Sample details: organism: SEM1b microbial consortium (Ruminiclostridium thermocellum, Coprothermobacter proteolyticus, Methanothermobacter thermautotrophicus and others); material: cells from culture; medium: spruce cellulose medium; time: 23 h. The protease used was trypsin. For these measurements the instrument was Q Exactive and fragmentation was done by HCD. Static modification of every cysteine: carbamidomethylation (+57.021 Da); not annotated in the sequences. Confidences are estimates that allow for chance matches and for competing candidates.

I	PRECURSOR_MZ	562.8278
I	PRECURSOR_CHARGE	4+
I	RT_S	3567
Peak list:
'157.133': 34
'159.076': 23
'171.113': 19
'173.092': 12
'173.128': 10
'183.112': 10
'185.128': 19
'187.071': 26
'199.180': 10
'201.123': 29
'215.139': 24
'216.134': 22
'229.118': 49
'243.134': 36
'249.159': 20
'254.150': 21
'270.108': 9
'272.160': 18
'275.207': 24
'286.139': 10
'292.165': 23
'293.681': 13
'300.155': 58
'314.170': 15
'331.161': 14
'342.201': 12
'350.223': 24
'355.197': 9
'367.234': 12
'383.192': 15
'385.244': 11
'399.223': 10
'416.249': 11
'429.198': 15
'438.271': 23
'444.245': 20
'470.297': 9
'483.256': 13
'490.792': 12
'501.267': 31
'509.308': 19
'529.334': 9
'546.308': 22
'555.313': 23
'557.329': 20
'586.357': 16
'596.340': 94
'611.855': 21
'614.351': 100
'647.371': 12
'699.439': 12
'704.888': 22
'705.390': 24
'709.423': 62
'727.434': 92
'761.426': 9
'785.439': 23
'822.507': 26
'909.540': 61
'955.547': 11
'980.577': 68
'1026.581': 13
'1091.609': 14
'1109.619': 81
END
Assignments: 275.207: y2 +KK, 438.271: y3 +Y, 509.308: y4 +A, 596.340: y5 +S, 709.423: y6 +I, 822.507: y7 +L, 909.540: y8 +S, 980.577: y9 +A, 490.792: y9^2+, 1109.619: y10 +E, 555.313: y10^2+, 611.855: y11^2+ +L, 647.371: y12^2+ +A, 704.888: y13^2+ +D, 761.426: y14^2+ +L, 171.113: b2 +GI, 501.267: b5 +SKD, 614.351: b6 +I, 727.434: b7 +L, 955.547: b9 +LD, 1026.581: b10 +A, 1091.609: y10-H2O, 546.308: y10-H2O^2+, 483.256: b5-H2O, 586.357: a6, 699.439: a7, 157.133: int. AL-CO, 159.076: int. AS, 173.128: int. IS-CO, 183.112: int. IS-H2O, 185.128: int. AL, 187.071: int. DA, 201.123: int. IS, 215.139: int. LE-CO, 216.134: int. SK, 229.118: int. DI, 243.134: int. LE, 254.150: int. ASL-H2O, 272.160: int. ASL, 292.165: int. YK, 300.155: int. LDA, 314.170: int. ALE, 331.161: int. SKD, 342.201: int. DIL, 385.244: int. ASLI, 429.198: int. DALE, 444.245: int. ISKD, 470.297: int. KDIL, 705.390: y13^2+ isotope
Shortlist:
1. GISKDILLDALEASLISAYKK [very high]
Modifications: none; Elemental formula: C102H174N24O32; Share of listed intensity explained: 87%; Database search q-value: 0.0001; Protein: Transcription termination/antitermination protein NusA (nusA, U4Q8N7); Protein positions: 23-43; Protein's organism: Tepidanaerobacter acetatoxydans; Order not fixed by the main ion series: G1-I2, S3-D5